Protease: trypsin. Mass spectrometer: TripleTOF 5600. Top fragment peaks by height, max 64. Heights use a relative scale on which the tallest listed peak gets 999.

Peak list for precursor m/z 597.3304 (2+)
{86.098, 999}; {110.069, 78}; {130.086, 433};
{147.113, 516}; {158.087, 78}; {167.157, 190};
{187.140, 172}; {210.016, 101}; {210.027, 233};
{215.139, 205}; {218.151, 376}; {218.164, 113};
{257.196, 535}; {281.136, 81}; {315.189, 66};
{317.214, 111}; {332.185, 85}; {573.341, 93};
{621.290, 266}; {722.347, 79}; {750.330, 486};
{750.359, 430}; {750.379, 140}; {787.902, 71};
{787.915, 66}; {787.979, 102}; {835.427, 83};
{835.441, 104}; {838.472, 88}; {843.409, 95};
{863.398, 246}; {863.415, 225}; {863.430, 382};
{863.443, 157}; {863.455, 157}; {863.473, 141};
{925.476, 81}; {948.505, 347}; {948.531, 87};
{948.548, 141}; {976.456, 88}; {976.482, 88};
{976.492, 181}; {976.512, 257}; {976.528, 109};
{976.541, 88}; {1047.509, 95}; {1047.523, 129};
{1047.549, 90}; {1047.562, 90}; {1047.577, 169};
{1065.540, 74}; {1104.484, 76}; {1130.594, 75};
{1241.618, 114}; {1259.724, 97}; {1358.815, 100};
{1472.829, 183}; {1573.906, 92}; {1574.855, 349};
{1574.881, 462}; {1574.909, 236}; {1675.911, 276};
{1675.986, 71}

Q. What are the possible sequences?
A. SVRYDELLAK
Match probability: 99%
Next best: none close

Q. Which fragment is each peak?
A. 86.10 is immonium L/I, 130.09 is y(1)-NH3, 147.11 is y(1), 218.15 is y(2), 621.29 is b(5), 722.35 is a(6), 750.33 is b(6), 835.43 is a(7), 863.43 is b(7), 976.51 is b(8), 1047.55 is b(9)